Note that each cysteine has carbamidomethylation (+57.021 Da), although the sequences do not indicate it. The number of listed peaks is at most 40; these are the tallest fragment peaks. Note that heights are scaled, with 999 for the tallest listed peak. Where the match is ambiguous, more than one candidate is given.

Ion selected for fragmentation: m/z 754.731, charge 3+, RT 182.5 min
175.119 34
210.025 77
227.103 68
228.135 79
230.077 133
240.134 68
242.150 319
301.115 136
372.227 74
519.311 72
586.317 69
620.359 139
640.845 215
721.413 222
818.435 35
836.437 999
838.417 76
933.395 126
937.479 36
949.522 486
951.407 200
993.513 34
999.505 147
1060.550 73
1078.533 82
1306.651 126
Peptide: LQSTGVLGSIDNQIDTTTGTLK
Estimated confidence: 0.60
Also possible: LQSTGVLGSLDNQIDTTTGTLK [0.25]
Measured neutral mass: 2261.171 Da
What each peak is (best match): 230.08: DN internal | 242.15: b2 | 519.31: y5 | 586.32: b6 | 620.36: y6 | 721.41: y7 | 818.44: y8-H2O | 836.44: y8 | 949.52: y9 | 1060.55: y10-NH3 | 1306.65: y12

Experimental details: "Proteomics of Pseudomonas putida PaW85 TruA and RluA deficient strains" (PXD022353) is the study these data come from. Taxon: Pseudomonas putida KT2440. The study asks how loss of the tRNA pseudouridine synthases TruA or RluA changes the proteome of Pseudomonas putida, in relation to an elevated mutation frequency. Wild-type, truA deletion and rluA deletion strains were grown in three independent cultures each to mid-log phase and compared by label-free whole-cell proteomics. The protease used was trypsin. Instrument = LTQ Orbitrap XL.